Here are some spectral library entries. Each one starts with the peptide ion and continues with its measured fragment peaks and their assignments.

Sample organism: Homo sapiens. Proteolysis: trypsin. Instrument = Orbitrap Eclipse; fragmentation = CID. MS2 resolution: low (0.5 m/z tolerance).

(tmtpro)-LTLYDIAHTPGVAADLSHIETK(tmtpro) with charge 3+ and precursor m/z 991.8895
451.34 265 y1+
616.37 232 b8++
636.26 298
667.04 339 b9++
681.39 455 y3+
794.40 355 y4+
821.53 999 y13++
828.50 506
872.14 457 y14++
878.43 267
910.49 477 b5+
911.48 228 b5+ isotope
921.84 282 b15++
931.50 473 y5+
947.66 255
961.50 249
963.51 481
969.96 309
970.76 314
973.59 359
974.51 256
975.91 255 y16++
979.99 231
1018.55 245 y6+
1023.59 425 b6+
1032.63 294 y17++
1081.69 340
1090.55 453 b18++ or y18++
1094.47 420 b7+
1131.45 308 y7+
1147.27 400 b19++
1171.81 314 y19++
1211.62 292 b20++
1231.52 266 b8+
1332.64 284 b9+
1406.70 261
1407.78 310
1408.92 349
1409.97 555
1641.78 490 y13+
Estimated confidence: high

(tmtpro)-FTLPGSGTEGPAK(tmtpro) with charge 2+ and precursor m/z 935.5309
392.30 112
451.38 119 y1+
452.27 114 b1+
520.31 144
521.33 122
553.37 207 b2+
638.44 118 a3+
648.40 128 b3-H2O+
666.45 549 b3+
676.42 272 y4+
679.41 129
706.35 155
707.41 354
792.49 80 a5+
820.49 506 b5+
837.50 97
863.59 100
893.08 123
899.71 85
907.53 99 b6+
917.49 175
918.47 210
926.61 90 p-H2O++
958.41 92
990.92 219
1031.51 230
1063.82 295
1186.68 76 y10-H2O+
1194.63 175 b9+
1204.68 999 y10+
1205.68 193 y10+ isotope
1317.79 82 y11+
1418.79 173 y12+
1419.82 114
1709.94 89
1710.95 85
1712.89 90
1713.97 102
1714.94 156
1715.94 104
Estimated confidence: high